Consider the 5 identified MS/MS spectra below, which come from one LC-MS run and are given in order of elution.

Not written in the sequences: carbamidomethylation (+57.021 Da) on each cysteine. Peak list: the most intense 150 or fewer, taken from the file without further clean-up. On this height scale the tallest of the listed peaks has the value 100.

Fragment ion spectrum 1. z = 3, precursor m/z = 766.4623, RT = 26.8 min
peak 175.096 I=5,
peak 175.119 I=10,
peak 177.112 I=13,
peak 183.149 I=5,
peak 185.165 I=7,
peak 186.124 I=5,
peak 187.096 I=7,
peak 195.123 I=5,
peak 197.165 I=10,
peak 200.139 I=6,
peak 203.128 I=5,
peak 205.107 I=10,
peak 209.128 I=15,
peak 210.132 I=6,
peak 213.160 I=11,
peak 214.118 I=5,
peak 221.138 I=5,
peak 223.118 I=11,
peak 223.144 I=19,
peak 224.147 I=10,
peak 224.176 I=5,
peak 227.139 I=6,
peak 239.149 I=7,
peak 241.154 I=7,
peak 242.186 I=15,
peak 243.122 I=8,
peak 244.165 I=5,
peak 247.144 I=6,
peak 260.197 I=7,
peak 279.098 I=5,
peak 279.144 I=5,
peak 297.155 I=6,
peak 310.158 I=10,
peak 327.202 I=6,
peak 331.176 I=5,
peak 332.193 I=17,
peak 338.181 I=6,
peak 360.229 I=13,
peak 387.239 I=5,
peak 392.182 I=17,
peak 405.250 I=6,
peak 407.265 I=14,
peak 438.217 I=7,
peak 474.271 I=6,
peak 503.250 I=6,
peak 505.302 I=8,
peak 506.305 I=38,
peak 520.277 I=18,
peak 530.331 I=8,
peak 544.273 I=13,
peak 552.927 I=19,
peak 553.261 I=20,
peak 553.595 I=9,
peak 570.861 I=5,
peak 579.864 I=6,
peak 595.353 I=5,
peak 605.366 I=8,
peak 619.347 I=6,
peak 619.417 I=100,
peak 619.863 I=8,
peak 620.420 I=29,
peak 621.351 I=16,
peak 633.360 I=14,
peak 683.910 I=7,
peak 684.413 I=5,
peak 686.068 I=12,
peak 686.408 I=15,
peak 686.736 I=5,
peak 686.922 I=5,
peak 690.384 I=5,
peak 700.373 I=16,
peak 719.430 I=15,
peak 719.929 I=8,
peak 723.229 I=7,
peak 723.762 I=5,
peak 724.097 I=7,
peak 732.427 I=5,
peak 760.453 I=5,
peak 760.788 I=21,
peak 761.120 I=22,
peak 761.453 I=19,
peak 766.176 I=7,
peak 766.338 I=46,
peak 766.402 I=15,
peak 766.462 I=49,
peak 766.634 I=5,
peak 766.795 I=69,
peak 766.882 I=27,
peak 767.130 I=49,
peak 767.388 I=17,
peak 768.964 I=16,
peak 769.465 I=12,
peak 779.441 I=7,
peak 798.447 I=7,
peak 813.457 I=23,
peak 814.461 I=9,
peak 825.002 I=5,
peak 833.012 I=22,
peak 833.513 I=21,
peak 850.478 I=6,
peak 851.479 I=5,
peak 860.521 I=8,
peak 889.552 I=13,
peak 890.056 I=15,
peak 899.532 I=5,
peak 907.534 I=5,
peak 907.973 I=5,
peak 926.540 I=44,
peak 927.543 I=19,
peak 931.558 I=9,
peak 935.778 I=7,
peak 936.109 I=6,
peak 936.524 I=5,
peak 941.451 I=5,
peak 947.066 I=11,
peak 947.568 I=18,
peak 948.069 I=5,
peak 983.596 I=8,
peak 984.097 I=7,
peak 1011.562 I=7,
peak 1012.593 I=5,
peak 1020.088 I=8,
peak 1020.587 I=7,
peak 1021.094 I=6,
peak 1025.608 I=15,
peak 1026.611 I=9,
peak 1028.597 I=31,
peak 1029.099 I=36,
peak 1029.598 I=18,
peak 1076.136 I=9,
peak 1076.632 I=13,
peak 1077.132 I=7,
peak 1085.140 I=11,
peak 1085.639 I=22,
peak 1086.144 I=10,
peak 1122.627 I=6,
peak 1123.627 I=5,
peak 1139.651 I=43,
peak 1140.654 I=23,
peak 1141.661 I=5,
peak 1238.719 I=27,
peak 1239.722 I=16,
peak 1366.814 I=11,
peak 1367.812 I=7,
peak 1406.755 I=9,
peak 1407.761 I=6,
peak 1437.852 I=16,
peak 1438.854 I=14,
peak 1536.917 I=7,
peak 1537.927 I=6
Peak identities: 185.165 internal VL-CO, 186.124 internal VN-CO, 200.139 internal AK, 203.128 b3²⁺, 213.160 internal VL, 214.118 internal VN, 224.176 b2-H2O, 242.186 b2, 279.098 internal YD, 327.202 internal NVL, 332.193 y3, 387.239 b3-H2O, 392.182 internal LYD, 405.250 b3, 503.250 b4-NH3, 520.277 b4, 530.331 b9²⁺, 544.273 y5, 570.861 b10-H2O²⁺, 579.864 b10²⁺, 605.366 a5, 619.863 y11²⁺, 633.360 b5, 683.910 y12²⁺, 684.413 y12²⁺ iso1, 686.068 y18³⁺, 686.408 y18³⁺ iso1, 700.373 y6, 719.430 y13²⁺, 719.929 y13²⁺ iso1, 723.762 y19³⁺, 724.097 y19³⁺ iso1, 760.453 precursor-H2O³⁺, 760.788 precursor-NH3³⁺, 761.120 precursor-NH3³⁺ iso1, 761.453 precursor-NH3³⁺ iso2, 766.462 precursor³⁺, 766.795 precursor³⁺ iso1, 767.130 precursor³⁺ iso2, 768.964 y14²⁺, 769.465 y14²⁺ iso1, 813.457 y7, 814.461 y7 iso1, 833.012 y15²⁺, 833.513 y15²⁺ iso1, 860.521 b7, 889.552 y16²⁺, 890.056 y16²⁺ iso1, 926.540 y8, 927.543 y8 iso1, 931.558 b8, 947.066 y17²⁺, 947.568 y17²⁺ iso1, 948.069 y17²⁺ iso2, 983.596 b17²⁺, 984.097 b17²⁺ iso1, 1020.088 y18-NH3²⁺, 1020.587 y18-NH3²⁺ iso1, 1021.094 y18-NH3²⁺ iso2, 1025.608 y9, 1026.611 y9 iso1, 1028.597 y18²⁺, 1029.099 y18²⁺ iso1, 1029.598 y18²⁺ iso2, 1076.136 b19²⁺, 1076.632 b19²⁺ iso1, 1077.132 b19²⁺ iso2, 1085.140 y19²⁺, 1085.639 y19²⁺ iso1, 1086.144 y19²⁺ iso2, 1122.627 y10-NH3, 1123.627 y10-NH3 iso1, 1139.651 y10, 1140.654 y10 iso1, 1141.661 y10 iso2, 1238.719 y11, 1239.722 y11 iso1, 1366.814 y12, 1367.812 y12 iso1, 1437.852 y13, 1438.854 y13 iso1, 1536.917 y14, 1537.927 y14 iso1
Peptide call: KLYDIKVAKVNVLIRPDGQK (confidence 99%)
Modified residues: none
Matched intensity: 62%
Backbone bonds with an ion: 17 of 19
Source protein: IP17216p (RpL23a, A1A6X4)
Measured neutral mass: 2296.365 Da

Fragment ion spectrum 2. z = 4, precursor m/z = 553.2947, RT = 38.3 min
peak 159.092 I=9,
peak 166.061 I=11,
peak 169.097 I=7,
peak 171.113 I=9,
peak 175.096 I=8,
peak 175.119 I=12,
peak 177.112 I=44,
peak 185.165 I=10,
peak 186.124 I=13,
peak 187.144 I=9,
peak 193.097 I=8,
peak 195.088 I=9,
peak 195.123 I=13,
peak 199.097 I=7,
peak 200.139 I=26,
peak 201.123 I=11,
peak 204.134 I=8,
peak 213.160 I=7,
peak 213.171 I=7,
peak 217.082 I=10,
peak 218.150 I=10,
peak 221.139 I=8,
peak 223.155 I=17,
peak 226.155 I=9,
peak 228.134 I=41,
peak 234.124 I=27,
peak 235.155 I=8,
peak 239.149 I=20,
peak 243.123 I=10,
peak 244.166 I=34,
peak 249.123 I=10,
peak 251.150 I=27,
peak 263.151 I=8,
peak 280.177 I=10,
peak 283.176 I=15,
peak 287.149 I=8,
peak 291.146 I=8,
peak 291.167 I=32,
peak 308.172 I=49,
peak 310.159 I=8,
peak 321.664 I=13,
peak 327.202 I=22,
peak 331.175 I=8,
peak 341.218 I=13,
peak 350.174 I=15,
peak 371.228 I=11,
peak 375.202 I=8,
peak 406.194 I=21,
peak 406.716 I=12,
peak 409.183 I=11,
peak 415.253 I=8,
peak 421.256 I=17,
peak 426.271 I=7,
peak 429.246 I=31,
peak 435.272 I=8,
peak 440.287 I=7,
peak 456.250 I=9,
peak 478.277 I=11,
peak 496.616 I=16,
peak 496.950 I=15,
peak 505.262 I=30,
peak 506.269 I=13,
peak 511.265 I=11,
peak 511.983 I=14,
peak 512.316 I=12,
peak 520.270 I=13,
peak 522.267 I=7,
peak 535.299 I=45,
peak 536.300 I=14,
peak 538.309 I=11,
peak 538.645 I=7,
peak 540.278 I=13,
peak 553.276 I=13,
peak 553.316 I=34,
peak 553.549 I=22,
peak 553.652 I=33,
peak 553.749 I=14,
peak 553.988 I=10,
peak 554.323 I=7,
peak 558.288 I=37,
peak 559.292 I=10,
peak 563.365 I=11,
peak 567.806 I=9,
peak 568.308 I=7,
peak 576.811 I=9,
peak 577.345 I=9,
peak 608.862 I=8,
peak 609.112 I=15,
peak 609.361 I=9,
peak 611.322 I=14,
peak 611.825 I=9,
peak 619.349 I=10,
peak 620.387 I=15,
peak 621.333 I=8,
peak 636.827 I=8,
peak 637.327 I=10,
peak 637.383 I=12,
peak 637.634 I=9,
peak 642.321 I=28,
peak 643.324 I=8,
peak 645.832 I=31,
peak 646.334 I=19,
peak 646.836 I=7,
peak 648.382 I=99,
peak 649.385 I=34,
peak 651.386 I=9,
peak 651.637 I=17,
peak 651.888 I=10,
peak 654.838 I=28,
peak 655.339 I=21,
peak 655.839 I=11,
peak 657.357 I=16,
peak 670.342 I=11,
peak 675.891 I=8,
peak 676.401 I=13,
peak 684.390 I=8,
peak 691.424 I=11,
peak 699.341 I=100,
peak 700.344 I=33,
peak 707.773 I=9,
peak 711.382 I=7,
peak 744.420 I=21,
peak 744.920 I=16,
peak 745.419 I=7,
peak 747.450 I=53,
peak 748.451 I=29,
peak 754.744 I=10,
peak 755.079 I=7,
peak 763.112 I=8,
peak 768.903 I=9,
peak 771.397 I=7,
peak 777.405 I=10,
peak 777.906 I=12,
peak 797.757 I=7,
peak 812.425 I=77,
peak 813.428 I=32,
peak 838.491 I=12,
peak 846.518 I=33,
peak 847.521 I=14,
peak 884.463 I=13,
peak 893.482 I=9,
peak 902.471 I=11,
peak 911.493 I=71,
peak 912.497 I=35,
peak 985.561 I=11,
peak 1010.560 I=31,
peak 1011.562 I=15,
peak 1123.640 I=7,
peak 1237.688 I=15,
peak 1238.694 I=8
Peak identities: 226.155 y2-H2O, 244.166 y2, 321.664 b6²⁺, 429.246 y4, 511.265 b9-H2O²⁺, 520.270 b9²⁺, 540.278 y5-H2O, 558.288 y5, 559.292 y5 iso1, 567.806 b10-H2O²⁺, 568.308 b10-H2O²⁺ iso1, 576.811 b10²⁺, 611.322 b11-H2O²⁺, 611.825 b11-H2O²⁺ iso1, 642.321 b6, 643.324 b6 iso1, 657.357 y6, 771.397 y7, 777.405 b14²⁺, 777.906 b14²⁺ iso1, 884.463 b8-H2O, 902.471 b8
Peptide call: EAGVERFIHLSSLNVEANPK (confidence 90%)
Modified residues: none
Matched intensity: 13%
Backbone bonds with an ion: 9 of 19
Source protein: NADH dehydrogenase [ubiquinone] 1 alpha subcomplex subunit 9, mitochondrial (CG6020-RA, A0A024E3A5)
Measured neutral mass: 2209.150 Da

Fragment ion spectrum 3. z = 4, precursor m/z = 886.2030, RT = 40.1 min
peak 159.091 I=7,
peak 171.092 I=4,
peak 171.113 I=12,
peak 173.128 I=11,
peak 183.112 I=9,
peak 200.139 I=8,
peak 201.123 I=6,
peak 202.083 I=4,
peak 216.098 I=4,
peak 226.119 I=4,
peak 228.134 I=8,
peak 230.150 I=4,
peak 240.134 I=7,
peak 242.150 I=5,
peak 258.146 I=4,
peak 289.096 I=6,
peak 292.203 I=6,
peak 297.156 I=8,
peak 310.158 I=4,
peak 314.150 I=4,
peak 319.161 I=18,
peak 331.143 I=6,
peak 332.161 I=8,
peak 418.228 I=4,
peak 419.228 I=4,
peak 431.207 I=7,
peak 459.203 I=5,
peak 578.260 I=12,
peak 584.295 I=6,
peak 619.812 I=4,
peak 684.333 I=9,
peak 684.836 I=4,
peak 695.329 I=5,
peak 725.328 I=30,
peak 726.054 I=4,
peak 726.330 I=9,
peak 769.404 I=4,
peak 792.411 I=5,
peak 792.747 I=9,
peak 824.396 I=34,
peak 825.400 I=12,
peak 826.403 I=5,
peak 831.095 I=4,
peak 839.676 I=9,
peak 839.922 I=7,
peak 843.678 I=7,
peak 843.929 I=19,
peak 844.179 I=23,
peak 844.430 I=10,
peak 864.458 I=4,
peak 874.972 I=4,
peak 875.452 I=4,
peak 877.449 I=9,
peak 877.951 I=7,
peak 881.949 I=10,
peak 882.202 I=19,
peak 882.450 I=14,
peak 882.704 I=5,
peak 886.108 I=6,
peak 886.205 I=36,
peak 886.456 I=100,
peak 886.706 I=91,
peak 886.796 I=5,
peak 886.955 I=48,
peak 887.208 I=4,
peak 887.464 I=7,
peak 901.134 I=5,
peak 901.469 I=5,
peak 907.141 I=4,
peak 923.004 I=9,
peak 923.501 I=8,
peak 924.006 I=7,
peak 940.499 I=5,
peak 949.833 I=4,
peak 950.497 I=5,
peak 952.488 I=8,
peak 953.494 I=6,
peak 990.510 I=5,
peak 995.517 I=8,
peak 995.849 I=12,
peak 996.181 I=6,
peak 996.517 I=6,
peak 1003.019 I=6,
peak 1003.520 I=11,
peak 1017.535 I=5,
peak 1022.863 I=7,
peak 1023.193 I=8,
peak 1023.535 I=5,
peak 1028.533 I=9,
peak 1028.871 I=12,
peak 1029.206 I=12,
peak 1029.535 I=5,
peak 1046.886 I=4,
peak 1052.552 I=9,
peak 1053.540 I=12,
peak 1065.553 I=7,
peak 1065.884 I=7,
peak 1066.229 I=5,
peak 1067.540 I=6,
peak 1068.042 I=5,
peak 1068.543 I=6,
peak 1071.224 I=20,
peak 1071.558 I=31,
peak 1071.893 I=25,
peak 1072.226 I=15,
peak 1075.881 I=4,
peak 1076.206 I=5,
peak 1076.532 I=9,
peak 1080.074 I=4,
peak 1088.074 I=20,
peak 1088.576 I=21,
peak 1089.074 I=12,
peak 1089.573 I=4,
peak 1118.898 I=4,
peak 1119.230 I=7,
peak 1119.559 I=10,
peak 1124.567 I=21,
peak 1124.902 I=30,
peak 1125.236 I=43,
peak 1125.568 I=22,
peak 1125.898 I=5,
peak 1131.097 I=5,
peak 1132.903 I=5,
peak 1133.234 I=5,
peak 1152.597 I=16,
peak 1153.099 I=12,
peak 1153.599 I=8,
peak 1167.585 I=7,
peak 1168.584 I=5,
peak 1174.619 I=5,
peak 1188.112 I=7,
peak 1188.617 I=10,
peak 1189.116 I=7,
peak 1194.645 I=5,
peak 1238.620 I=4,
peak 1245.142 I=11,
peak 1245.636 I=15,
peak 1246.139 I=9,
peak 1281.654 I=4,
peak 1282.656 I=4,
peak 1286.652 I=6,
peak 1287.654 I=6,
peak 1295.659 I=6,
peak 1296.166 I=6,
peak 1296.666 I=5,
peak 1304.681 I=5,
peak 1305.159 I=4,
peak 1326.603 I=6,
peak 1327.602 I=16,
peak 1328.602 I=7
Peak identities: 171.113 b2, 216.098 internal NT, 228.134 internal GAV, 230.150 internal TK, 240.134 internal TGV-H2O, 258.146 internal TGV, 289.096 internal CGA, 319.161 y3, 331.143 b3, 418.228 y4, 431.207 a5, 459.203 b5, 578.260 y5, 584.295 y10²⁺, 619.812 y11²⁺, 684.333 y12²⁺, 684.836 y12²⁺ iso1, 695.329 b7, 725.328 y6, 726.330 y6 iso1, 792.411 b23³⁺, 792.747 b23³⁺ iso1, 824.396 y7, 825.400 y7 iso1, 826.403 y7 iso2, 843.678 y31⁴⁺, 843.929 y31⁴⁺ iso1, 844.179 y31⁴⁺ iso2, 844.430 y31⁴⁺ iso3, 881.949 precursor-NH3⁴⁺, 882.202 precursor-NH3⁴⁺ iso1, 882.450 precursor-NH3⁴⁺ iso2, 882.704 precursor-NH3⁴⁺ iso3, 886.205 precursor⁴⁺, 886.456 precursor⁴⁺ iso1, 886.706 precursor⁴⁺ iso2, 886.955 precursor⁴⁺ iso3, 949.833 y26³⁺, 952.488 y8, 953.494 y8 iso1, 995.517 y27³⁺, 995.849 y27³⁺ iso1, 996.181 y27³⁺ iso2, 996.517 y27³⁺ iso3, 1028.533 y28³⁺, 1028.871 y28³⁺ iso1, 1029.206 y28³⁺ iso2, 1029.535 y28³⁺ iso3, 1053.540 y9, 1071.224 y30³⁺, 1071.558 y30³⁺ iso1, 1071.893 y30³⁺ iso2, 1072.226 y30³⁺ iso3, 1088.074 b21²⁺, 1088.576 b21²⁺ iso1, 1089.074 b21²⁺ iso2, 1089.573 b21²⁺ iso3, 1124.567 y31³⁺, 1124.902 y31³⁺ iso1, 1125.236 y31³⁺ iso2, 1125.568 y31³⁺ iso3, 1152.597 b22²⁺, 1153.099 b22²⁺ iso1, 1153.599 b22²⁺ iso2, 1167.585 y10, 1168.584 y10 iso1, 1188.112 b23²⁺, 1188.617 b23²⁺ iso1, 1189.116 b23²⁺ iso2, 1238.620 y11, 1245.142 b24²⁺, 1245.636 b24²⁺ iso1, 1246.139 b24²⁺ iso2, 1286.652 b25-H2O²⁺, 1295.659 b25²⁺, 1296.166 b25²⁺ iso1, 1296.666 b25²⁺ iso2
Peptide call: GLCGAVHTGVARLIRGELAQDEANTKVFCVGDK (confidence 99%)
Modified residues: only the fixed ones
Matched intensity: 72%
Backbone bonds with an ion: 15 of 32
Source protein: ATP synthase subunit gamma, mitochondrial (ATPsyngamma, O01666)
Measured neutral mass: 3540.783 Da

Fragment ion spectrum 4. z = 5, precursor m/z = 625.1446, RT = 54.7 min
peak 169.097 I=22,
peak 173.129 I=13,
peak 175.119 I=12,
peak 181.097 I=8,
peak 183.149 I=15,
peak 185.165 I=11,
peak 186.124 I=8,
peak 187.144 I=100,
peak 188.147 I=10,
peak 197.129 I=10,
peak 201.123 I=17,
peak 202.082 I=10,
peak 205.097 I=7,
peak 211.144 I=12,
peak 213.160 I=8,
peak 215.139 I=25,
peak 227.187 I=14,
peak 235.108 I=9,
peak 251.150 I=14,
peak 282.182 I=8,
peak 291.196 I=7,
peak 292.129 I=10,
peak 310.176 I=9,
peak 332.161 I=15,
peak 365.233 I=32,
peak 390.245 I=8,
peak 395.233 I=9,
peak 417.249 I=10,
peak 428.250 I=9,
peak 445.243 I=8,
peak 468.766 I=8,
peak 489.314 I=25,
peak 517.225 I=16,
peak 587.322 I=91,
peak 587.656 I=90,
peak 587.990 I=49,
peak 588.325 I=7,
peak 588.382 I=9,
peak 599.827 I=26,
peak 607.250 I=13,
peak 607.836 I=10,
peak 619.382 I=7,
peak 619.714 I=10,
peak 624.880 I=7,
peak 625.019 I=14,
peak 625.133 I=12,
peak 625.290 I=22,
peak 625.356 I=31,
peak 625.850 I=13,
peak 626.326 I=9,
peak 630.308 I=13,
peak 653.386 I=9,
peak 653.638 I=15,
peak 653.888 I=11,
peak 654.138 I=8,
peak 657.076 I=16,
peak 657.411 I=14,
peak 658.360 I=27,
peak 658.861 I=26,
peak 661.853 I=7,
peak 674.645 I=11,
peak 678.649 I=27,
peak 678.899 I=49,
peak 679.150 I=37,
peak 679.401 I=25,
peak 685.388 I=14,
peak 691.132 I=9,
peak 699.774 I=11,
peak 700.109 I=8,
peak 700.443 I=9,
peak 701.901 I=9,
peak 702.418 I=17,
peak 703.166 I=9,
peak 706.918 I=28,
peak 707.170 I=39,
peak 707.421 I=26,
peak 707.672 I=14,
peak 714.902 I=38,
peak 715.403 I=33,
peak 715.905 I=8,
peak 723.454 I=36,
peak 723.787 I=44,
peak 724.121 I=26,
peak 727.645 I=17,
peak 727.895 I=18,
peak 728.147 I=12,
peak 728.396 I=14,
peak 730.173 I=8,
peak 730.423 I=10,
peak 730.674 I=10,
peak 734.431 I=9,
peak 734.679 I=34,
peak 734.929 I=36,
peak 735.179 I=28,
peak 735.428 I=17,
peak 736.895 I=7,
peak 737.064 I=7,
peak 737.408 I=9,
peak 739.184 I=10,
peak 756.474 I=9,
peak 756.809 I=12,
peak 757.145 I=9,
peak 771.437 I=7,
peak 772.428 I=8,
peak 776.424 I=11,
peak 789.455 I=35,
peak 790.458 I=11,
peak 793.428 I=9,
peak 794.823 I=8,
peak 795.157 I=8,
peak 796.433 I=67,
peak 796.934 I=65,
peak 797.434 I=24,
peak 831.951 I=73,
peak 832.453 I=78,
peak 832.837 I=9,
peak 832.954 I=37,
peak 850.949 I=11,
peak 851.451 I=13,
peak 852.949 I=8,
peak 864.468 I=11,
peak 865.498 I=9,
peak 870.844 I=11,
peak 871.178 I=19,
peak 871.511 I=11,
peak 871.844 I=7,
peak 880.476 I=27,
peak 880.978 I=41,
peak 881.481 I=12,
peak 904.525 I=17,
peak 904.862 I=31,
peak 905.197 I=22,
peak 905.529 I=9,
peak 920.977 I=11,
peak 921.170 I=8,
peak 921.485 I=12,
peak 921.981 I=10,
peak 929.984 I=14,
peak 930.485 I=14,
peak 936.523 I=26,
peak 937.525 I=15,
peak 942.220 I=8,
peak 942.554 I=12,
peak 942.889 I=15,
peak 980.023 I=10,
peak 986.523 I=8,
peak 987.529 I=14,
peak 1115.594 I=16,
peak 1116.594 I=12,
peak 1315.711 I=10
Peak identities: 175.119 y1, 187.144 a2, 188.147 a2 iso1, 197.129 b2-H2O, 215.139 b2, 390.245 y3, 395.233 y7²⁺, 468.766 y8²⁺, 489.314 y4, 588.382 y5, 661.853 y12²⁺, 702.418 y6, 772.428 y7-NH3, 789.455 y7, 790.458 y7 iso1, 936.523 y8, 937.525 y8 iso1, 986.523 b9-NH3, 987.529 y18-NH3²⁺, 1115.594 y20-NH3²⁺
Peptide call: TIFGLTLEQKRNDAVIDASLFSNVVSKR (confidence 90%)
Modified residues: none
Matched intensity: 13%
Backbone bonds with an ion: 9 of 27
Measured neutral mass: 3120.687 Da

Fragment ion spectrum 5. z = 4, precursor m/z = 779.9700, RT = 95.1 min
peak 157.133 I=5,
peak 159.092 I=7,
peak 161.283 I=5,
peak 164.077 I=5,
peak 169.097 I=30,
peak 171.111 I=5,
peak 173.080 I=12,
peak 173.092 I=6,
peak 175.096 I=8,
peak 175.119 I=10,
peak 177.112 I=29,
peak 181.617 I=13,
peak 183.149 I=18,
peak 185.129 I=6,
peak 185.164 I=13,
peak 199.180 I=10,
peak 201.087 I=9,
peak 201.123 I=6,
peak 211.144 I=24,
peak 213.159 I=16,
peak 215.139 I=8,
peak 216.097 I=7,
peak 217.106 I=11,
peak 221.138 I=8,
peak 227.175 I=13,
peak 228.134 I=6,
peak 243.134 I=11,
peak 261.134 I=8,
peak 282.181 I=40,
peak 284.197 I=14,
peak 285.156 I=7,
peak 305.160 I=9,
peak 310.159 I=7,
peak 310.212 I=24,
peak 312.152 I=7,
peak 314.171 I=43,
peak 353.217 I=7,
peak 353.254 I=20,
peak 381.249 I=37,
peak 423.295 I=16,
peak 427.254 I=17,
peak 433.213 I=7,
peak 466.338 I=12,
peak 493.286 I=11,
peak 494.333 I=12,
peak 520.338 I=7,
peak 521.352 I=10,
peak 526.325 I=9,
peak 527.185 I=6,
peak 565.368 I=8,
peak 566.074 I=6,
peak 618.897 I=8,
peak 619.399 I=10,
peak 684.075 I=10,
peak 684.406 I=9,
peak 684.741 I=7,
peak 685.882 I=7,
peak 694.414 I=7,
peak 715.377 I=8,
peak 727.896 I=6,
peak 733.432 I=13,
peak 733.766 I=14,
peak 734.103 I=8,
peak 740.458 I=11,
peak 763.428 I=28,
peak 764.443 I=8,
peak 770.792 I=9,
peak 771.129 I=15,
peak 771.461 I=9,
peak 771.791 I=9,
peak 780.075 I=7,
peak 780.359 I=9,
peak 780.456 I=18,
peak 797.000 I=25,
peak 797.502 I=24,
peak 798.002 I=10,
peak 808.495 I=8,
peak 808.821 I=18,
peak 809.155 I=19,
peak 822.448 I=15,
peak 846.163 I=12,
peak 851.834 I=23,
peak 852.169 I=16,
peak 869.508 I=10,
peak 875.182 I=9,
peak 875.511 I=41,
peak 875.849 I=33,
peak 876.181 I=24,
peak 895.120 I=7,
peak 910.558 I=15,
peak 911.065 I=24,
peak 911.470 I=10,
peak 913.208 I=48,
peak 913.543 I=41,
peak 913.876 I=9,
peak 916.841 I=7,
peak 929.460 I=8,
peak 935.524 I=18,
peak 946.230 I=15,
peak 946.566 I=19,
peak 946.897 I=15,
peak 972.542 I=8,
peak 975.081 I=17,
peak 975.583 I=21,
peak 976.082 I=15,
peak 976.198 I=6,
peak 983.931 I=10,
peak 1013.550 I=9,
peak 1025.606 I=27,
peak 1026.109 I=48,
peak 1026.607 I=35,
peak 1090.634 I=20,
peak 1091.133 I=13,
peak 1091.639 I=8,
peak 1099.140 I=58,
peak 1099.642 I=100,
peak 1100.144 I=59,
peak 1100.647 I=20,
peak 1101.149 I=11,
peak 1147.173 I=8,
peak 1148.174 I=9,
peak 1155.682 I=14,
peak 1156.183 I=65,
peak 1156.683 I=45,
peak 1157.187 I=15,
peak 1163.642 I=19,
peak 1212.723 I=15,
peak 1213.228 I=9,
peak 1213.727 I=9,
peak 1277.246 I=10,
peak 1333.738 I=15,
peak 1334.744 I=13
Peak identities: 169.097 b2, 175.119 y1, 282.181 b3, 284.197 internal VLA, 310.212 internal PLV, 314.171 internal LAE, 353.254 a4, 381.249 b4, 423.295 internal PLVL, 427.254 internal LAEL, 466.338 a5, 494.333 b5, 565.368 b6, 618.897 y10²⁺, 619.399 y10²⁺ iso1, 684.075 y17³⁺, 684.406 y17³⁺ iso1, 684.741 y17³⁺ iso2, 694.414 b7, 740.458 y12²⁺, 770.792 y19³⁺, 771.129 y19³⁺ iso1, 771.461 y19³⁺ iso2, 771.791 y19³⁺ iso3, 797.000 y13²⁺, 797.502 y13²⁺ iso1, 798.002 y13²⁺ iso2, 808.495 y20³⁺, 875.182 y22³⁺, 910.558 y15²⁺, 911.065 y15²⁺ iso1, 975.081 y16²⁺, 975.583 y16²⁺ iso1, 976.082 y16²⁺ iso2, 1025.606 y17²⁺, 1026.109 y17²⁺ iso1, 1026.607 y17²⁺ iso2, 1090.634 y18-NH3²⁺, 1091.133 y18-NH3²⁺ iso1, 1091.639 y18-NH3²⁺ iso2, 1099.140 y18²⁺, 1099.642 y18²⁺ iso1, 1100.144 y18²⁺ iso2, 1100.647 y18²⁺ iso3, 1147.173 y19-NH3²⁺, 1155.682 y19²⁺
Peptide call: APLVLAELLFTENIIKDVQKNRPLLLR (confidence 99%)
Modified residues: none
Matched intensity: 45%
Backbone bonds with an ion: 15 of 26
Source protein: Eukaryotic translation initiation factor 5 (eIF5, Q9VXK6)
Measured neutral mass: 3115.851 Da

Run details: Organism: Drosophila melanogaster. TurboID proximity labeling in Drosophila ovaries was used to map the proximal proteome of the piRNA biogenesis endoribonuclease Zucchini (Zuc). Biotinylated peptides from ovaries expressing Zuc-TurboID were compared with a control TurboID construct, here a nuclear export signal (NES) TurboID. Ovaries lysed in SDS, acetone precipitated, urea denatured, reduced, alkylated, trypsin digested; biotinylated peptides enriched on streptavidin beads and eluted with acetonitrile/TFA; label-free LC-MS/MS on Orbitrap Eclipse. Recorded for this sample: material: ovary; genotype: transgenic Zucchini-TurboID; treatment: bait: Zucchini-TurboID; extract: streptavidin-enriched biotinylated peptides. Proteins were cut into peptides with trypsin. For these measurements the instrument was Orbitrap Eclipse and fragmentation was done by HCD.